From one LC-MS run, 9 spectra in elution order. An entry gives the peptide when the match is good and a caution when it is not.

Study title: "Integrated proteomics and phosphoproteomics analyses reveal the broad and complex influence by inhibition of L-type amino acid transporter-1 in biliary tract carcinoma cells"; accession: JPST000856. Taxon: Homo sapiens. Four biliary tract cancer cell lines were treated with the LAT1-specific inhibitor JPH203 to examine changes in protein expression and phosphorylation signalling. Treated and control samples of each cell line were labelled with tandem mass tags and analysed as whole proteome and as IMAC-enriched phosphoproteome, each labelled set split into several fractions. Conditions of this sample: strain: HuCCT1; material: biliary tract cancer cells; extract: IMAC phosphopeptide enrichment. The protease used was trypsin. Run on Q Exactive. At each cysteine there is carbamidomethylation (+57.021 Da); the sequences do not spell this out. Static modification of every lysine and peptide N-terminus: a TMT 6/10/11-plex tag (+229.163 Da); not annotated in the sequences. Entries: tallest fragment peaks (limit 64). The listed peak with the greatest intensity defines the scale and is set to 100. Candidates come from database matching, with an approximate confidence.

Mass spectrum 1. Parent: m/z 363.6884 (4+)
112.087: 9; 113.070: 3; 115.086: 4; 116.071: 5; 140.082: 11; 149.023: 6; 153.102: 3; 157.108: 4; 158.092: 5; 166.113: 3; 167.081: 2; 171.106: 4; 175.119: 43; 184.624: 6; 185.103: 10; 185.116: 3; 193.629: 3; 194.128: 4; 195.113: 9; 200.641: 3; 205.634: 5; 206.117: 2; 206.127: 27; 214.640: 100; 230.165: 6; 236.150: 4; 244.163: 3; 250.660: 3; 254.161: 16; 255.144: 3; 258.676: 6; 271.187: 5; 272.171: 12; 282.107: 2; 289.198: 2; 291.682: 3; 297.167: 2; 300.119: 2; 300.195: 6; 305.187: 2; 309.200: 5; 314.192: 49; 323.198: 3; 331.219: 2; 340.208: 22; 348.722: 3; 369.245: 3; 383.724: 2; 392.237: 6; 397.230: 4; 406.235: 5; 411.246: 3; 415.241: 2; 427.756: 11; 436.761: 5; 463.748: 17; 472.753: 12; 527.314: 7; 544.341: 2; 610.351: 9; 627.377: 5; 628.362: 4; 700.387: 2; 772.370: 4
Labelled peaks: 214.640 y(3) 2+; 314.192 y(2)-NH3; 175.119 y(1); 206.127 y(3)-NH3 2+; 463.748 b(7)-H3PO4 2+; 254.161 PR internal; 112.087 imm. R-NH3; 527.314 b(3)-NH3; 406.235 b(6)-H3PO4 2+; 158.092 y(1)-NH3; 627.377 b(4)-H2O; 157.108 y(1)-H2O; 628.362 b(4)-NH3; 323.198 b(4) 2+; 411.246 y(3)-NH3; 244.163 b(2) 2+; 166.113 y(2) 2+; 544.341 b(3); 331.219 y(2)
First choice: RTGTPS(ph)DPRR (0.50) or RTGT(ph)PSDPRR (0.50)
The site of the modification is ambiguous.

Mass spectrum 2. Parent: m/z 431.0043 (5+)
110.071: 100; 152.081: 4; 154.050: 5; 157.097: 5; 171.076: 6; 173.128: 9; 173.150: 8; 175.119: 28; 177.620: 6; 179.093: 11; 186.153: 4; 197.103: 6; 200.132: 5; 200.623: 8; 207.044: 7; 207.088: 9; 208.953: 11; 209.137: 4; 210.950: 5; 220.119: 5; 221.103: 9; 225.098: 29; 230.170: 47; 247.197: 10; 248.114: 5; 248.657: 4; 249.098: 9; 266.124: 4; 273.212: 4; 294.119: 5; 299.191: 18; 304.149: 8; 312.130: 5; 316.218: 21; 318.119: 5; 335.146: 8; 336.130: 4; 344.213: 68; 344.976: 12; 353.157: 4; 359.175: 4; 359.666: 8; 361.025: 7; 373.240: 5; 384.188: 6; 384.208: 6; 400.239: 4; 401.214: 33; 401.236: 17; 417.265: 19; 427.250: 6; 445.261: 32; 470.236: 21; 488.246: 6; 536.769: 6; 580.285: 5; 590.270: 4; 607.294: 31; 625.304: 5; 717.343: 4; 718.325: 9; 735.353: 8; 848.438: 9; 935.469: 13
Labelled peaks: 110.071 imm. H; 344.213 b(1); 230.170 intact tag; 401.214 y(3); 445.261 b(2); 607.294 y(5)-H3PO4; 225.098 HS internal; 175.119 y(1); 316.218 a(1); 470.236 y(4)-H3PO4; 417.265 a(2); 935.469 y(8)-H3PO4; 207.088 HS-H2O internal; 848.438 y(7)-H3PO4; 735.353 y(6)-H3PO4; 304.149 y(5)-H3PO4 2+; 335.146 SQH-H2O internal; 427.250 b(2)-H2O; 197.103 HS-CO internal; 536.769 y(9)-H3PO4 2+; 384.188 y(3)-NH3; 580.285 y(10)-H3PO4 2+; 312.130 SHS internal; 294.119 SHS-H2O internal; 353.157 SQH internal; 266.124 QH internal
First choice: NTPSQHSHSIQHS(ph)PER (0.99)
Backbone bonds with an ion: 4 of 15

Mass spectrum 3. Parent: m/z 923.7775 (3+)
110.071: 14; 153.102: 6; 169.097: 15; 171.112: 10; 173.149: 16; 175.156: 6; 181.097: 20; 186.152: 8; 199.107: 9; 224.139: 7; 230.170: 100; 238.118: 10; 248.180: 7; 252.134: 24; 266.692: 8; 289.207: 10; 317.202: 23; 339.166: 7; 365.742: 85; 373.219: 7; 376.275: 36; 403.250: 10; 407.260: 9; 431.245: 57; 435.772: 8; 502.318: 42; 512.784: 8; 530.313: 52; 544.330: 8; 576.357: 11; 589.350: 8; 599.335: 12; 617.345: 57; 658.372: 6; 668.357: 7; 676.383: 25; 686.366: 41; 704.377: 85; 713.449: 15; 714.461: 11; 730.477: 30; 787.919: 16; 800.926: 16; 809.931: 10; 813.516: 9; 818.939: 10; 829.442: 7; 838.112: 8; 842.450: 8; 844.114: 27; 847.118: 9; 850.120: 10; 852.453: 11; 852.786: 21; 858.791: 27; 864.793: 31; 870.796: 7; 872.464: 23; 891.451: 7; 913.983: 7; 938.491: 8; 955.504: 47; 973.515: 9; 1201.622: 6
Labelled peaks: 230.170 intact tag; 365.742 y(4) 2+; 704.377 b(5); 617.345 b(4); 431.245 b(2); 530.313 b(3); 955.504 b(8)-H3PO4; 502.318 a(3); 686.366 b(5)-H2O; 376.275 y(1); 730.477 y(4); 676.383 a(5); 872.464 b(7); 317.202 b(1); 181.097 PT-H2O internal; 169.097 PA internal; 713.449 y(4)-NH3; 599.335 b(4)-H2O; 403.250 a(2); 171.112 PT-CO internal; 289.207 a(1); 809.931 y(14)-H3PO4 2+; 407.260 y(5)-H3PO4 2+; 199.107 PT internal; 813.516 y(5)-H3PO4; 589.350 a(4); 266.692 y(2) 2+
First choice: SNVSSPAT(ph)PTASSSSSTT(ph)PTRK (0.35) or SNVSSPATPTASSSSST(ph)T(ph)PTRK (0.10) or SNVSSPATPTASSSS(ph)STT(ph)PTRK (0.10) or SNVSSPATPTASS(ph)SSSTT(ph)PTRK (0.05) or anything else (0.40)
The site of the modification is ambiguous.

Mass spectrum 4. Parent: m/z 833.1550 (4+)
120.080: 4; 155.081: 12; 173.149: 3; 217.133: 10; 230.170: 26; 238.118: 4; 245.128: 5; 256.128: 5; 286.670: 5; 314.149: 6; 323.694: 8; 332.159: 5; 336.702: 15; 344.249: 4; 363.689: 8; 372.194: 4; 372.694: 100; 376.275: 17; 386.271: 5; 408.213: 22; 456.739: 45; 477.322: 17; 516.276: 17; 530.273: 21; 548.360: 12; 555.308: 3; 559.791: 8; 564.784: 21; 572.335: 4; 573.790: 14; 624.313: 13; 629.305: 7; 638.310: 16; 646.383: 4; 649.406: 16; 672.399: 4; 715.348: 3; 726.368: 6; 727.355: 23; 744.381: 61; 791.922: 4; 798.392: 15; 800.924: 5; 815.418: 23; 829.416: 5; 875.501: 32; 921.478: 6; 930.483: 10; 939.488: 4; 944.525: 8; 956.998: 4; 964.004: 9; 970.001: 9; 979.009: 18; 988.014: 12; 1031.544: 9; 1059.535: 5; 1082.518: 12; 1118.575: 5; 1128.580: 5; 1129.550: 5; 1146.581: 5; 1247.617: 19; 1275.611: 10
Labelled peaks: 372.694 b(5) 2+; 744.381 b(5); 456.739 b(7) 2+; 875.501 y(6); 230.170 intact tag; 727.355 b(5)-NH3; 815.418 b(6); 408.213 b(6) 2+; 530.273 b(8) 2+; 564.784 b(9)-H2O 2+; 1247.617 a(10); 979.009 y(17)-H3PO4 2+; 516.276 y(8)-H3PO4 2+; 376.275 y(1); 477.322 y(2); 638.310 b(10) 2+; 649.406 y(4); 798.392 b(6)-NH3; 573.790 b(9) 2+; 155.081 PG internal; 548.360 y(3); 1275.611 b(10); 930.483 y(16)-H3PO4 2+; 217.133 PF-CO internal; 1031.544 a(8); 944.525 y(7)-H3PO4; 363.689 b(5)-H2O 2+; 629.305 b(10)-H2O 2+; 314.149 PFS-H2O internal; 726.368 b(5)-H2O; 245.128 PF internal; 1118.575 a(9); 386.271 b(1); 800.924 y(13)-H3PO4 2+; 1146.581 b(9); 256.128 PGT internal; 332.159 PFS internal; 1059.535 b(8); 286.670 b(3) 2+; 572.335 b(3); 238.118 PGT-H2O internal; 120.080 imm. F; 555.308 b(3)-NH3; 715.348 b(12) 2+
First choice: RGEGDAPFSEPGTTSTQRPSS(ph)PETATK (0.75) or RGEGDAPFSEPGTTS(ph)TQRPSSPETATK (0.05) or RGEGDAPFSEPGTTST(ph)QRPSSPETATK (0.05) or RGEGDAPFSEPGTTSTQRPS(ph)SPETATK (0.05)
The site of the modification is ambiguous.

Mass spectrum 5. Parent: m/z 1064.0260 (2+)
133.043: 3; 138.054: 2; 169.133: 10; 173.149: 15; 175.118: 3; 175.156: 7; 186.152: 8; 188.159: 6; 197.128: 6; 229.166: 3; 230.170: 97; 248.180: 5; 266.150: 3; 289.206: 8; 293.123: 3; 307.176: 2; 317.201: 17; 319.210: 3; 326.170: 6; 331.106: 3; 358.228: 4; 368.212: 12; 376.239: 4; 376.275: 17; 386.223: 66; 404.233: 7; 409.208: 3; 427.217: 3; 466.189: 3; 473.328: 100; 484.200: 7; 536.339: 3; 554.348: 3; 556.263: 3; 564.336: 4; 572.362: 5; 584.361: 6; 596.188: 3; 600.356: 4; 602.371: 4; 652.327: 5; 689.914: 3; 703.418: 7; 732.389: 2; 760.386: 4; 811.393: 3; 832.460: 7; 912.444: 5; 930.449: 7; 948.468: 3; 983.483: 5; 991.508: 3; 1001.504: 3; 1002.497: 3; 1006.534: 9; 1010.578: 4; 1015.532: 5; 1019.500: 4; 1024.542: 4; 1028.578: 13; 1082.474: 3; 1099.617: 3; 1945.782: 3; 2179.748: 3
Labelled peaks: 473.328 y(2); 230.170 intact tag; 386.223 b(2)-H2O; 317.201 b(1); 376.275 y(1); 1028.578 y(7); 169.133 PV-CO internal; 289.206 a(1); 703.418 y(4); 930.449 b(7)-H3PO4; 832.460 y(5); 404.233 b(2); 584.361 y(3)-H2O; 197.128 PV internal; 326.170 PVE internal; 572.362 a(4); 600.356 b(4); 1010.578 y(7)-H2O; 376.239 a(2); 602.371 y(3); 760.386 b(5); 1099.617 y(8); 133.043 imm. C(cam); 556.263 PVETE internal; 427.217 PVET internal; 732.389 a(5)
First choice: SSPVCS(ph)TAPVETEPK (0.55) or SSPVCST(ph)APVETEPK (0.40)
The site of the modification is ambiguous.

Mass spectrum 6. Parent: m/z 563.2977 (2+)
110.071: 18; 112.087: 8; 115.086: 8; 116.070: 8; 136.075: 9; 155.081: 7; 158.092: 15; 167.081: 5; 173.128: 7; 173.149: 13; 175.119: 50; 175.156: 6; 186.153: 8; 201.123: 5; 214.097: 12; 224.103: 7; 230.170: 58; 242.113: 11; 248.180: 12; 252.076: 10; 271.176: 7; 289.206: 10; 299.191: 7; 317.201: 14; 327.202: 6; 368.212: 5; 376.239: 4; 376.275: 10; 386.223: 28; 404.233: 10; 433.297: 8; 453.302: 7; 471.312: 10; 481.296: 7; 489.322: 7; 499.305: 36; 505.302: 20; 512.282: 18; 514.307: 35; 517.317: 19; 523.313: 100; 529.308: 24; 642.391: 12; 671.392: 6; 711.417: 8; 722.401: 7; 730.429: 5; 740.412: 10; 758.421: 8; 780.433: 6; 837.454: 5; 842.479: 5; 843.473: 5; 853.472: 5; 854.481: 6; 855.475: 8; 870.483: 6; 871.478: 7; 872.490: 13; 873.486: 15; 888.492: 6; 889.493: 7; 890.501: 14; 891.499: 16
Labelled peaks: 230.170 intact tag; 175.119 y(1); 499.305 b(3)-H3PO4; 514.307 precursor-H3PO4 2+; 386.223 b(2)-H3PO4; 529.308 y(5); 512.282 y(5)-NH3; 158.092 y(1)-NH3; 317.201 b(1); 642.391 y(6); 242.113 PGS internal; 289.206 a(1); 740.412 b(6)-H3PO4; 711.417 y(7)-H3PO4; 112.087 imm. R-NH3; 224.103 PGS-H2O internal; 271.176 y(2)-NH3
First choice: SS(ph)LPGSLR (0.95)
Backbone bonds with an ion: 4 of 7 | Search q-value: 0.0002

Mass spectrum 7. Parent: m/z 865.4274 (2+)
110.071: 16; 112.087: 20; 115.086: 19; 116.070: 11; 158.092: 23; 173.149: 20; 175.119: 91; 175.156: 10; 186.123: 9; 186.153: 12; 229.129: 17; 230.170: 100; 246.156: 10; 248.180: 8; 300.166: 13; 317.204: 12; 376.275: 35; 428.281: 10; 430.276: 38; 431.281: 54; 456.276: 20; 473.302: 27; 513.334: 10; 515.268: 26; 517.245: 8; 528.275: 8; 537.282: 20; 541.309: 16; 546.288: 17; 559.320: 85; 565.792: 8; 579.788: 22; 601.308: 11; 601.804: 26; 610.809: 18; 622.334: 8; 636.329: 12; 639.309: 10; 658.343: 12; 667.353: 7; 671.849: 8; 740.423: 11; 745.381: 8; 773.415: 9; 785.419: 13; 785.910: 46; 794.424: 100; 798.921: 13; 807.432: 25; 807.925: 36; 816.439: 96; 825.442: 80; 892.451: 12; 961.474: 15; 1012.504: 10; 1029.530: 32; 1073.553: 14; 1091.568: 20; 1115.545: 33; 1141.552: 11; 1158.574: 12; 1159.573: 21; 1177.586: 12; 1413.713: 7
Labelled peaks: 230.170 intact tag; 816.439 precursor-H3PO4 2+; 175.119 y(1); 559.320 y(5); 430.276 y(4); 473.302 b(2); 601.804 b(9)-H3PO4 2+; 158.092 y(1)-NH3; 1159.573 y(11)-H3PO4; 112.087 imm. R-NH3; 537.282 b(8)-H3PO4 2+; 456.276 b(2)-NH3; 229.129 y(2)-NH3; 541.309 y(5)-H2O; 961.474 y(9)-H3PO4; 1073.553 b(8)-H3PO4; 300.166 y(3)-NH3; 892.451 y(8); 658.343 b(10)-H3PO4 2+; 317.204 b(1); 740.423 b(5)-H3PO4; 246.156 y(2); 745.381 y(7)
First choice: SRPTS(ph)FADELAAR (0.90) or SRPT(ph)SFADELAAR (0.05)
The site of the modification is ambiguous.
Backbone bonds with an ion: 8 of 12

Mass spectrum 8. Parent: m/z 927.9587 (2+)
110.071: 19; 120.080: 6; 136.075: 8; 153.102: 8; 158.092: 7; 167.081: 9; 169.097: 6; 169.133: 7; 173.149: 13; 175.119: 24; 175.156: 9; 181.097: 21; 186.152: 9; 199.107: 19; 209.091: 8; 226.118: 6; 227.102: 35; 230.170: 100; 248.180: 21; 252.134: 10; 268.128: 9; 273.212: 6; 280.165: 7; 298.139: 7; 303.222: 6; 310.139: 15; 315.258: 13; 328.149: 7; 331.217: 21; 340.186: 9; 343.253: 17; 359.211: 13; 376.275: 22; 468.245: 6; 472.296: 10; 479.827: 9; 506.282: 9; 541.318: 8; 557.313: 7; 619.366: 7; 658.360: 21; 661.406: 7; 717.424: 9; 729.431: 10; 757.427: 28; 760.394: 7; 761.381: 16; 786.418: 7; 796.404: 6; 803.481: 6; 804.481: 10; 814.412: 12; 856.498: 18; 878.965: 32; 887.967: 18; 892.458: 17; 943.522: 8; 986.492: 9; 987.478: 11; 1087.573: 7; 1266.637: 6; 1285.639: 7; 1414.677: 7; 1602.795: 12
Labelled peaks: 230.170 intact tag; 878.965 precursor-H3PO4 2+; 175.119 y(1); 343.253 b(1); 315.258 a(1); 814.412 b(6)-H3PO4; 472.296 b(2); 717.424 y(6); 943.522 y(8); 541.318 b(3)-H3PO4; 1087.573 y(10); 1414.677 y(13)-H3PO4; 1285.639 y(12)-H3PO4; 158.092 y(1)-NH3
First choice: LES(ph)EGSPETLTNLR (0.90) or LESEGS(ph)PETLTNLR (0.05)
The site of the modification is ambiguous.
Backbone bonds with an ion: 6 of 13 | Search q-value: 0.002

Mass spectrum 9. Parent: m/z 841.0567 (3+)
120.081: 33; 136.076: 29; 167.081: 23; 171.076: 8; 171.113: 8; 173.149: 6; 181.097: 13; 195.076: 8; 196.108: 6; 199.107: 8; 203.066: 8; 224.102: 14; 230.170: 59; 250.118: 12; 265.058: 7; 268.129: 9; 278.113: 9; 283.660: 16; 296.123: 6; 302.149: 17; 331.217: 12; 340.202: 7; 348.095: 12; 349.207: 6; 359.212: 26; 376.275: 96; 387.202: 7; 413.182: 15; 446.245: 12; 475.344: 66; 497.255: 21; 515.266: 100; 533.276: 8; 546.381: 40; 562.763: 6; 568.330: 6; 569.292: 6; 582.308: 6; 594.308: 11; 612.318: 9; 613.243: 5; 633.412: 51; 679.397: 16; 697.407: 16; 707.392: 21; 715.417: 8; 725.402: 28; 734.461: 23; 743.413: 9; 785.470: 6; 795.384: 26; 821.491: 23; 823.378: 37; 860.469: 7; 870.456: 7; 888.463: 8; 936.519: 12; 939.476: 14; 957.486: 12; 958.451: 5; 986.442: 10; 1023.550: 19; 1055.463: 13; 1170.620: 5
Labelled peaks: 515.266 b(3)-H3PO4; 376.275 y(1); 475.344 y(2); 230.170 intact tag; 633.412 y(4); 546.381 y(3); 823.378 b(5); 120.081 imm. F; 136.076 imm. Y; 725.402 b(5)-H3PO4; 359.212 b(1); 795.384 a(5); 734.461 y(5); 821.491 y(6); 1023.550 y(8); 1055.463 b(7)-H3PO4; 181.097 PT-H2O internal; 331.217 a(1); 446.245 b(2); 936.519 y(7); 986.442 b(6); 612.318 b(4)-H3PO4; 171.113 AV internal; 888.463 b(6)-H3PO4; 203.066 SD internal; 199.107 PT internal; 265.058 S(ph)P internal; 1170.620 y(9); 958.451 a(6); 613.243 b(3)
First choice: ESS(ph)PLYS(ph)PTFSDSTSAVK (0.95)
Backbone bonds with an ion: 14 of 17 | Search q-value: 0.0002